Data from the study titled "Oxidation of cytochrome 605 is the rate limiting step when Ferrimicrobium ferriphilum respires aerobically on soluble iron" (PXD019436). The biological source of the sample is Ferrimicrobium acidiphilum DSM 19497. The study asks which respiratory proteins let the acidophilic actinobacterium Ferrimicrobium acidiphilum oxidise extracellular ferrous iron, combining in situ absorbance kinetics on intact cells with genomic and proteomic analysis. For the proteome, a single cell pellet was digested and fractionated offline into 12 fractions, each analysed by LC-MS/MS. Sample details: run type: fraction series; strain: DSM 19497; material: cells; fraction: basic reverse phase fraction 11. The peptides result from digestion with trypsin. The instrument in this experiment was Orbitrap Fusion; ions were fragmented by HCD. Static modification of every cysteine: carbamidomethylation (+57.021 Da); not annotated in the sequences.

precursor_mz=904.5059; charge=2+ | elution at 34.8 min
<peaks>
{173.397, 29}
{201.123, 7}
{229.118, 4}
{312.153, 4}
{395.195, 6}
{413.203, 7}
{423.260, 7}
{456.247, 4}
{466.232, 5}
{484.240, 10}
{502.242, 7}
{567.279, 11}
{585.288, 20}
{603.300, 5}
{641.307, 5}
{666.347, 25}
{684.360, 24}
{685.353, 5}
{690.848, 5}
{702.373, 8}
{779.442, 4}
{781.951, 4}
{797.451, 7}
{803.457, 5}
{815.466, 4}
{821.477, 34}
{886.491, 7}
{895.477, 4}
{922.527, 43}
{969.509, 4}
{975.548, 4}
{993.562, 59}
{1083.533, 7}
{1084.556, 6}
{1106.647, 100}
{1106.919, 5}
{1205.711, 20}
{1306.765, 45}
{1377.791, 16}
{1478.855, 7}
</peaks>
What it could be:
#1 Q(+0.98)VTTATVIATPSTLYIK, 0.99
Modifications: deamidation on Q1
Formula: C82H138N18O27
Bond coverage: 10 of 16
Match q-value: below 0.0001
Protein match: Uncharacterized protein (FEAC_15850, A0A0D8FU46)
Position in protein: 166-182
Observed mass: 1806.997 Da
Residues the ladder does not order: Q1-V2, P11-L14, Y15-K17
Peaks accounted for:
y3	423.26
y7	821.48
y8	922.53
y9	993.56
y10	1106.65
y11	1205.71
y12	1306.77
y13	1377.79
y14	1478.86
b2	229.12
b6	603.30
b7	702.37
b9	886.49
y7-H2O	803.46
y9-H2O	975.55
y15-NH3 2+	781.95
b3-H2O	312.15
b4-H2O	413.20
b5-H2O	484.24
b6-H2O	585.29
b7-H2O	684.36
b8-H2O	797.45
a2	201.12